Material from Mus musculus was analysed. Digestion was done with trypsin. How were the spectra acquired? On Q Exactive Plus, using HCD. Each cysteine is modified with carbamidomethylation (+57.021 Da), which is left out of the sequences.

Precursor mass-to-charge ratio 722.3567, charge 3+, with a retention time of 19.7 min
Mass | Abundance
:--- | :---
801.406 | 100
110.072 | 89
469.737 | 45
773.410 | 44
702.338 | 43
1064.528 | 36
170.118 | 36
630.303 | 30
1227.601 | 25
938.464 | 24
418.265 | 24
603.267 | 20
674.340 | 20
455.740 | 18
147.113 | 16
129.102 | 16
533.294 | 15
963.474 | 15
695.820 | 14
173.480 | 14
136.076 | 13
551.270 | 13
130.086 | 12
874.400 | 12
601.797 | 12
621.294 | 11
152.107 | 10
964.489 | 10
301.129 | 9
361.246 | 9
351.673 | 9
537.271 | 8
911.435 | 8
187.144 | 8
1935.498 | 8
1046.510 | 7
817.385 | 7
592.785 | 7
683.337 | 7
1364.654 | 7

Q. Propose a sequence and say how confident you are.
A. RGQTCVVHYTGMLEDGK(hib)K, 90%

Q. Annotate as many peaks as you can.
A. immonium H (110.07), y1-18 (129.10), y1-17 (130.09), immonium Y (136.08), y1 (147.11), int HY (301.13), b6(2+) (351.67), y2 (361.25), y3 (418.27), b8(2+) (469.74), y4 (533.29), b9(2+) (551.27), b10-18(2+) (592.79), b10(2+) (601.80), b5 (603.27), b11-18(2+) (621.29), b11(2+) (630.30), a6 (674.34), b12(2+) (695.82), b6 (702.34), a7 (773.41), b7 (801.41), b15(2+) (874.40), b8 (938.46), y8 (963.47), y9-18 (1046.51), y9 (1064.53), y10 (1227.60), y11 (1364.65)

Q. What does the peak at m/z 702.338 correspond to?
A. The peak at m/z 702.338 is b6: the first 6 residues (RGQTCV), charge 1+.

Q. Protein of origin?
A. Peptidyl-prolyl cis-trans isomerase FKBP1A (Fkbp1a, P26883), residues 19 to 36.

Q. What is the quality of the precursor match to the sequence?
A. The calculated m/z equals 722.3541; accordingly, the error equals +3.6 ppm.

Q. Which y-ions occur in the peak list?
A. y1, y2, y3, y4, y8, y9, y10 and y11.